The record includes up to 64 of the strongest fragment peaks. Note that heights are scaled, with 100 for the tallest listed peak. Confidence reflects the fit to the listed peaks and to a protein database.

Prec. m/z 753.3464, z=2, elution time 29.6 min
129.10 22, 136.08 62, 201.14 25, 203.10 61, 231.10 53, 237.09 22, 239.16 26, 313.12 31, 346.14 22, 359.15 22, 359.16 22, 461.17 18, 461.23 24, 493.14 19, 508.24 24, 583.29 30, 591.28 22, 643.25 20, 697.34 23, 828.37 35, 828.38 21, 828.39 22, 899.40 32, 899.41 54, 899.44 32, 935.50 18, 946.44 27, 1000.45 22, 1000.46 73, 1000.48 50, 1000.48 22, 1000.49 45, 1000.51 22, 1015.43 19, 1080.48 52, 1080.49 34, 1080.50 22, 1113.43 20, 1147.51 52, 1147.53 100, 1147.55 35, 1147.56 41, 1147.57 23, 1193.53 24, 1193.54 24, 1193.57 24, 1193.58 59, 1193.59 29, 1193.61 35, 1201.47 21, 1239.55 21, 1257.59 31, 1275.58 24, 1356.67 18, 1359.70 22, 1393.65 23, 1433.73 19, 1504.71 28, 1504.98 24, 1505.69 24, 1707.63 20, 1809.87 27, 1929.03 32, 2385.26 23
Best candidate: TEQFTAMRDLYM
Est. probability: 99%
Calculated monoisotopic mass: 1504.6690 Da
Precursor mass error: +6.1 ppm
Explained intensity: 33%
Cleavages seen: 8 of 11
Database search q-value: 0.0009
Precursor neutral mass: 1504.678 Da
Ion assignments:
313.12,y_2
697.34,y_5
828.38,y_6
899.41,y_7
1000.46,y_8
1147.53,y_9
1275.58,y_10
231.10,b_2
359.15,b_3
1080.48,b_9
1193.57,b_10
1257.59,y_10-H2O
203.10,a_2
1505.69,prec
136.08,imm Y

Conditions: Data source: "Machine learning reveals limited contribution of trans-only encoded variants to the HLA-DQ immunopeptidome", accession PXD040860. Taxon: Homo sapiens. Protease: none. The experiment used TripleTOF 5600 as its mass spectrometer.